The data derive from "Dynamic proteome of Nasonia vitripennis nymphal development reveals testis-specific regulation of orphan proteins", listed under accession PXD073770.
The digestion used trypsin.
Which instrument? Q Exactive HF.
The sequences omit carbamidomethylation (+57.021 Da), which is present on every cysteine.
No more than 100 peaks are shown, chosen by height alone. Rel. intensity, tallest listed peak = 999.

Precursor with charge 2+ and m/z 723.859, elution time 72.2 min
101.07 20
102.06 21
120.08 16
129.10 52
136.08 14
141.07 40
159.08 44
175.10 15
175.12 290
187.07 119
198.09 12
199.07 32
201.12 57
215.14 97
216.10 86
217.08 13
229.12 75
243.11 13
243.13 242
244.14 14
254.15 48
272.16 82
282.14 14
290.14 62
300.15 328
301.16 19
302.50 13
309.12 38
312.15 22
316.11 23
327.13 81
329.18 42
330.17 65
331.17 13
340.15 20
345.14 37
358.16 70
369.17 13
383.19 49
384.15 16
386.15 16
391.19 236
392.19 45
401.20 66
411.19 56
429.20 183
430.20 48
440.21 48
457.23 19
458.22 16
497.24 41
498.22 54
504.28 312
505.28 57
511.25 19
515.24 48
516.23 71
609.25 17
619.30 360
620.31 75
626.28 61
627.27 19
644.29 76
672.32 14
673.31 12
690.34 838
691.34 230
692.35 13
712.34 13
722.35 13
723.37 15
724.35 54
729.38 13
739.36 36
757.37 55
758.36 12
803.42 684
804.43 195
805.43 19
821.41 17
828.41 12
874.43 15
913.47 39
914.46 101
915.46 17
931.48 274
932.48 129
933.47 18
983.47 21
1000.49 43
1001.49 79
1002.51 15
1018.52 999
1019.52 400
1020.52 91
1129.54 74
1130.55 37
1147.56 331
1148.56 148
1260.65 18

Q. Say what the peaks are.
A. 175.12 (y1 +R), 290.14 (y2 +D), 391.19 (y3 +T), 504.28 (y4 +I), 619.30 (y5 +D), 690.34 (y6 +A), 803.42 (y7 +L), 931.48 (y8 +Q), 1018.52 (y9 +S), 1147.56 (y10 +E), 1260.65 (y11 +L), 187.07 (b2 +AD), 300.15 (b3 +L), 429.20 (b4 +E), 516.23 (b5 +S), 644.29 (b6 +Q), 757.37 (b7 +L), 828.41 (b8 +A), 673.31 (y6-NH3), 913.47 (y8-H2O), 914.46 (y8-NH3), 1001.49 (y9-NH3), 1129.54 (y10-H2O), 282.14 (b3-H2O), 411.19 (b4-H2O), 498.22 (b5-H2O), 626.28 (b6-H2O), 739.36 (b7-H2O), 159.08 (a2), 272.16 (a3), 401.20 (a4), 729.38 (a7), 198.09 (internal SQ-H2O), 199.07 (internal ES-H2O), 201.12 (internal DL-CO), 215.14 (internal IT), 216.10 (internal SQ), 217.08 (internal ES), 229.12 (internal DL), 243.13 (internal LE), 312.15 (internal LES-H2O), 327.13 (internal ESQ-H2O), 329.18 (internal SQL), 330.17 (internal LES), 340.15 (internal DLE-H2O), 345.14 (internal ESQ), 358.16 (internal DLE), 458.22 (internal LESQ), 101.07 (Imm-Q), 102.06 (Imm-E), 244.14 (internal LE isotope), 301.16 (b3 isotope), 331.17 (internal LES isotope), 392.19 (y3 isotope), 430.20 (b4 isotope), 505.28 (y4 isotope), 620.31 (y5 isotope), 691.34 (y6 isotope), 692.35 (y6 2nd isotope), 758.36 (b7 isotope), 804.43 (y7 isotope), 805.43 (y7 2nd isotope), 915.46 (y8-NH3 isotope), 932.48 (y8 isotope), 1019.52 (y9 isotope), 1020.52 (y9 2nd isotope), 1130.55 (y10-H2O isotope), 1148.56 (y10 isotope)

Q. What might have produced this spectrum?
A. ADLESQLADITDR - confident

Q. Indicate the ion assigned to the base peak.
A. m/z: 1018.52 | Ion: y9 | Description: the last 9 residues (SQLADITDR), charge 1+

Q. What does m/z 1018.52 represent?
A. The peak at m/z 1018.52 is the ion y9, which here means the last 9 residues (SQLADITDR), charge 1+.